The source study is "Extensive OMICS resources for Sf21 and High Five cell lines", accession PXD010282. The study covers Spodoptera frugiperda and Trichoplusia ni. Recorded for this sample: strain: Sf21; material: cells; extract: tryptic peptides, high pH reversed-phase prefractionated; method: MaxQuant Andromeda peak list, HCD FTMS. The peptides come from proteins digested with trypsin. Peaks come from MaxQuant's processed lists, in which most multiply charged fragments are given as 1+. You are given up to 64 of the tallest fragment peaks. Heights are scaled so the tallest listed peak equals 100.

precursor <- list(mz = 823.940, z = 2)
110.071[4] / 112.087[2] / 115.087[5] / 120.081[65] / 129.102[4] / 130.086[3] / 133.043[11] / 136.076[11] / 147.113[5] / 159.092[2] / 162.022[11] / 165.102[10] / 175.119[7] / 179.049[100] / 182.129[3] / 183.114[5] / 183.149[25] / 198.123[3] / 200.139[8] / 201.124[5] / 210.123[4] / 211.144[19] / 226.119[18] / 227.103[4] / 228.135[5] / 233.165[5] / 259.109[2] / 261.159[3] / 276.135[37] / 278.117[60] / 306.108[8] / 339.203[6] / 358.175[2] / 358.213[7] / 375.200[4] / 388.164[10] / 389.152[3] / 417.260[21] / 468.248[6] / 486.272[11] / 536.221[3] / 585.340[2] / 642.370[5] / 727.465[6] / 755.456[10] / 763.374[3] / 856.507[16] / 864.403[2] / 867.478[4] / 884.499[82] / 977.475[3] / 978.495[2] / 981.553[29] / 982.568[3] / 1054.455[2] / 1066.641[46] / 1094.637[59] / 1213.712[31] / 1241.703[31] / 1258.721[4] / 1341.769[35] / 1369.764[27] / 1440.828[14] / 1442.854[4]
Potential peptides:
#1 FLRPQLEPIFQVC(+57.02) (almost certain)
Calculated mass: 1645.8650 Da | Explained intensity: 87% | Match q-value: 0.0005 | Species: Spodoptera frugiperda | Measured neutral mass: 1645.865 Da | Termini: one end was not made by the enzyme | Order not shown by the fragments: F1-L2, P4-Q5
Fragment ions: 179.05 (y1) | 278.12 (y2) | 763.37 (y6) | 261.16 (b2) | 417.26 (b3) | 642.37 (b5) | 755.46 (b6) | 884.50 (b7) | 981.55 (b8) | 1094.64 (b9) | 1241.70 (b10) | 1369.76 (b11) | 388.16 (y3-H2O) | 389.15 (y3-NH3) | 536.22 (y4-NH3) | 867.48 (b7-NH3) | 233.17 (a2) | 727.47 (a6) | 856.51 (a7) | 1066.64 (a9) | 1213.71 (a10) | 1341.77 (a11) | 183.15 (internal PI-CO) | 198.12 (internal PQ-CO) | 200.14 (internal QV-CO) | 211.14 (internal PI) | 226.12 (internal PQ) | 227.10 (internal EP) | 228.14 (internal QV) | 276.14 (internal FQ) | 339.20 (internal PQL) | 358.21 (internal PIF) | 375.20 (internal FQV) | 468.25 (internal PQLE) | 486.27 (internal PIFQ) | 585.34 (internal PIFQV) | 112.09 (imm. R-NH3) | 120.08 (imm. F) | 133.04 (imm. C(cam))